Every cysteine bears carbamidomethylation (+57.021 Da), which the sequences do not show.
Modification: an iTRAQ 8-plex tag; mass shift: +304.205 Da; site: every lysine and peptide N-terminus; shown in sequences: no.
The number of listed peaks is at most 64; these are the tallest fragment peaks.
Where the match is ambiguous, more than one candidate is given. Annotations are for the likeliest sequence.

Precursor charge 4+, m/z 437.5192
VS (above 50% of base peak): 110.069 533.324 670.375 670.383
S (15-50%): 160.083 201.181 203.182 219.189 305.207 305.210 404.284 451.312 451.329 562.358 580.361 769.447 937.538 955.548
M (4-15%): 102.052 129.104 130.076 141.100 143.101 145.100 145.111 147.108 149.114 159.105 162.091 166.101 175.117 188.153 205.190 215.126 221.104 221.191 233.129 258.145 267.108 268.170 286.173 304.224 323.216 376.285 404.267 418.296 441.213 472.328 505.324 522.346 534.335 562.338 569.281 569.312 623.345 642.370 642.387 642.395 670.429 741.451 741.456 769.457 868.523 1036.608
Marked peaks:
451.31,y_1 +K
580.36,y_2 +E
404.28,b_1 +V
533.32,b_2 +E
670.38,b_3 +H
769.45,b_4 +V
868.52,b_5 +V
955.55,b_6 +S
562.36,y_2-H2O
937.54,b_6-H2O
1036.61,b_7-H2O
376.29,a_1
505.32,a_2
642.39,a_3
741.46,a_4
267.11,internal EH
110.07,immonium H
Suggested sequence: VEHVVSVLEK
Posterior probability: 99%
Alternative assignments: -
Chemical formula: C65[13C]14H135N19[15N]2O22; Monoisotopic mass: 1746.0501 Da; Precursor mass error: -1.4 ppm; Bonds covered: 8 of 9; Protein's organism: Mus musculus; Precursor neutral mass: 1746.048 Da

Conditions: Sample origin: Mus musculus. Conditions of this sample: material: cultured fibroblast cells; time: 24 h treatment; medium: DMEM with 10% fetal bovine serum; mixed in run: normal NIH-3T3 and Ras-transformed NIH-3T3 cells treated with vehicle (DMSO), geldanamycin, PU-H71 or pochoxime A. enzyme=trypsin. Note that the instrument was TripleTOF 5600.